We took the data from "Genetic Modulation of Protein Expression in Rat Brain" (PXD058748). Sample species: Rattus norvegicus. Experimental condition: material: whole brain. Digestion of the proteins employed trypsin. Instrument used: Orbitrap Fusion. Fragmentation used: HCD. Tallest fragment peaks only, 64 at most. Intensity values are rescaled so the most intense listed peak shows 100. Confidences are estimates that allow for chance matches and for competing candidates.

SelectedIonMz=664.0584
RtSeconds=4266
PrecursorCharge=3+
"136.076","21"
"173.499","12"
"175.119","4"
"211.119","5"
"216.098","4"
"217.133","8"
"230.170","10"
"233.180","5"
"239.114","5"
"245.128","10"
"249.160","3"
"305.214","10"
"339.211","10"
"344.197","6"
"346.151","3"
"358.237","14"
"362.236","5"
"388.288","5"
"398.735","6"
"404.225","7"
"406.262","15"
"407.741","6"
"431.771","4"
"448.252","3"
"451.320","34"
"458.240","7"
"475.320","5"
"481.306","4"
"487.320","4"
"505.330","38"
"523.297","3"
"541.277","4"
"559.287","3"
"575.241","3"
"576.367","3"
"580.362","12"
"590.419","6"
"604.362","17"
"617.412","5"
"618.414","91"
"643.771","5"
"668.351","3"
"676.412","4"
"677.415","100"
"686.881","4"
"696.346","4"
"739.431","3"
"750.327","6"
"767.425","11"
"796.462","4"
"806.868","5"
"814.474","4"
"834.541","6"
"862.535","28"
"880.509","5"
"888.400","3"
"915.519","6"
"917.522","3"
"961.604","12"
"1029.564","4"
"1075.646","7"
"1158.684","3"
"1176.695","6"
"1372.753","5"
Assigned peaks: y1 (451.320); y2 (580.362); y3 (677.415); y3(2+) (339.211); y4 (814.474); y4(2+) (407.741); y5 (915.519); y6 (1029.564); y9 (1372.753); y9(2+) (686.881); b1 (406.262); b2 (505.330); b3 (618.414); b5 (862.535); b6 (961.604); b7 (1075.646); b8 (1176.695); y4-18 (796.462); y4-18(2+) (398.735); b2-18 (487.320); b8-18 (1158.684); a3 (590.419); a5 (834.541); TH-28 internal (211.119); NT internal (216.098); PF-28 internal (217.133); TH internal (239.114); PF internal (245.128); PFV internal (344.197); PFVN internal (458.240); PFVNT internal (559.287); PFVNTH internal (696.346); cleaved tag (305.214)
Rank 1: [TMTpro]-TVLPFVNTHPEK[TMTpro]
Confidence in the match: 0.99
Modifications: a TMTpro tag on the N-terminus and a TMTpro tag on K12
Backbone bonds with an ion: 10 of 11
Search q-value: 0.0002
Organism: Rattus norvegicus
Measured neutral mass: 1989.153 Da